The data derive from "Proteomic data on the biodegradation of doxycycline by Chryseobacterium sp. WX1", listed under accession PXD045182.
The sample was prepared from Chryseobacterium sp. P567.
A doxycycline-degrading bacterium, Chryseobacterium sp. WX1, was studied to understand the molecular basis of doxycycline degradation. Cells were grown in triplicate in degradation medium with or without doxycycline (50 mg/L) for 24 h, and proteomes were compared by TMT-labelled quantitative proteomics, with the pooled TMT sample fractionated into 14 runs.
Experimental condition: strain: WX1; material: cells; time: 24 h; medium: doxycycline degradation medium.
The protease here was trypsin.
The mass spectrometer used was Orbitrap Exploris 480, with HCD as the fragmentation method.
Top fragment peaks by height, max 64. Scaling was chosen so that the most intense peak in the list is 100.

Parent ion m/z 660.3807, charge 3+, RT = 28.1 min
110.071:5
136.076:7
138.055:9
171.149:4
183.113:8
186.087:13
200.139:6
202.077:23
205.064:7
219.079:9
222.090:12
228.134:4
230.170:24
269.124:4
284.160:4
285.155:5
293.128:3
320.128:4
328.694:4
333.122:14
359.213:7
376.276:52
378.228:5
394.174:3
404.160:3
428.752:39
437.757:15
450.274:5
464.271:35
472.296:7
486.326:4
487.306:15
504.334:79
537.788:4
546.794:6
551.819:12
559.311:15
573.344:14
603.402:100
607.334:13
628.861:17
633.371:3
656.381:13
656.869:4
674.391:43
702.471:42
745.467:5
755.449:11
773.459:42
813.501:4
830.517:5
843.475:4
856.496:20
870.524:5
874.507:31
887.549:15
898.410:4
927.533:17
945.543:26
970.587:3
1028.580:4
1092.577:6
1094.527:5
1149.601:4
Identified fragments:
376.276	y1 +K(+229.16)
504.334	y2 +Q
603.402	y3 +V
702.471	y4 +V
887.549	y6 +GQ
359.213	b1 +(+229.16)-E
472.296	b2 +L
573.344	b3 +T
674.391	b4 +T
773.459	b5 +V
874.507	b6 +T
945.543	b7 +A
1092.577	b8 +M(+15.99)
1149.601	b9 +G
486.326	y2-H2O
487.306	y2-NH3
813.501	y5-NH3
870.524	y6-NH3
970.587	y7-CH4SO
656.381	b4-H2O
755.449	b5-H2O
856.496	b6-H2O
927.533	b7-H2O
1028.580	b8-CH4SO
745.467	a5
186.087	internal GQ
200.139	internal QV-CO
205.064	internal M(+15.99)G
219.079	internal AM(+15.99)
228.134	internal QV
285.155	internal GQV
320.128	internal TAM(+15.99)
333.122	internal M(+15.99)GQ
404.160	internal AM(+15.99)GQ
230.170	cleaved tag
Top candidate: (+229.16)-ELTTVTAM(+15.99)GQVVQK(+229.16)
Confidence: very high
Mass error: +1.4 ppm
Intensity explained: 70%
Backbone bonds with an ion: 13 of 13
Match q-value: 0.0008
Protein match: Insulinase family protein (EU348_15440, A0A411DQ42)
Residues: 529-542
Order taken from the database: none